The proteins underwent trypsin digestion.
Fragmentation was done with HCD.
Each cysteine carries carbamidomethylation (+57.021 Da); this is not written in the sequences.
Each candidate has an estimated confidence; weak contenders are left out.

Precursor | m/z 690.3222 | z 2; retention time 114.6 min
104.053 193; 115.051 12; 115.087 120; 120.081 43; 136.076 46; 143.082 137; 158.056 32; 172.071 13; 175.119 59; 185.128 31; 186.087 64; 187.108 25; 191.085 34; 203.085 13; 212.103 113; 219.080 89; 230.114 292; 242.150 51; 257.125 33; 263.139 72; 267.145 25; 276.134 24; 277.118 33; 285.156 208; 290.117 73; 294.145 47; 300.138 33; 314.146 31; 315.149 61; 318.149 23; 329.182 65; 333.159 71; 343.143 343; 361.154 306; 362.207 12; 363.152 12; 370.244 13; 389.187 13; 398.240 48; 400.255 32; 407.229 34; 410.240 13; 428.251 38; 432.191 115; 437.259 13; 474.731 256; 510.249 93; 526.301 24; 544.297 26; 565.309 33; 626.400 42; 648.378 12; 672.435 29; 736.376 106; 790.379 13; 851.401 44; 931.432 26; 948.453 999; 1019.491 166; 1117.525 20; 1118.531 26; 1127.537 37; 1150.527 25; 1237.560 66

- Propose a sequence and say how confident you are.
  - (+43.01)-VSMAPDGNGGLYR | confident, 99%

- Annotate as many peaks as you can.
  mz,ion
175.119,y1
565.309,y5
736.376,y7
851.401,y8
948.453,y9
474.731,y9(2+)
1019.491,y10
510.249,y10(2+)
1150.527,y11
1237.560,y12
143.082,b1
230.114,b2
361.154,b3
432.191,b4
931.432,y9-NH3
212.103,b2-H2O
343.143,b3-H2O
115.087,a1
333.159,a3
115.051,int. GG
172.071,int. GN
191.085,int. SM-CO
203.085,int. MA
219.080,int. SM
290.117,int. SMA
300.138,int. MAP
104.053,immonium M
136.076,immonium Y

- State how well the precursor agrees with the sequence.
  The calculated value is m/z 690.3223, and the resulting error is -0.1 ppm.

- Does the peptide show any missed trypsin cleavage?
  Zero.